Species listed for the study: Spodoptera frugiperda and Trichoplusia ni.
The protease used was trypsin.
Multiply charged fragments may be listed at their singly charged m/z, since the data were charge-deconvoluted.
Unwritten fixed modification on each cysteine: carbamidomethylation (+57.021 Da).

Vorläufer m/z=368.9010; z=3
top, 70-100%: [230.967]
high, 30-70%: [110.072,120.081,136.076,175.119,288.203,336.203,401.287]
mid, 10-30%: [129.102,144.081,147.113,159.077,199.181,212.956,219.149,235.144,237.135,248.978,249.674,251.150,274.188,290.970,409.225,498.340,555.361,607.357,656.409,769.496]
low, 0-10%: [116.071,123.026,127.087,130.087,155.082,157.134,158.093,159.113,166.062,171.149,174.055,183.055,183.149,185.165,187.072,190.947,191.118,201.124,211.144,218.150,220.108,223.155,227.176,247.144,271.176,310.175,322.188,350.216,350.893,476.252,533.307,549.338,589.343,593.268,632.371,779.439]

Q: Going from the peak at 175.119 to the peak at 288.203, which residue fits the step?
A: The distance between the peaks is 113.084, which fits the residue mass of leucine or isoleucine (L/I), 113.084.

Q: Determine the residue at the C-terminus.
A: Arginine, symbol R.

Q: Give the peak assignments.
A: 110.072 is Imm-H, 158.093 is y1-NH3+, 171.149 is a2+, 175.119 is y1+, 249.674 is y4++, 271.176 is y2-NH3+, 288.203 is y2+, 336.203 is b3+, 350.216 is int VHI, 401.287 is y3+, 498.340 is y4+, 555.361 is y5+, 589.343 is b6-H2O+, 607.357 is b6+, 656.409 is y6+, 769.496 is y7+

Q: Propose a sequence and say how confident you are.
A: VVHITGPLIR
Reliability: firm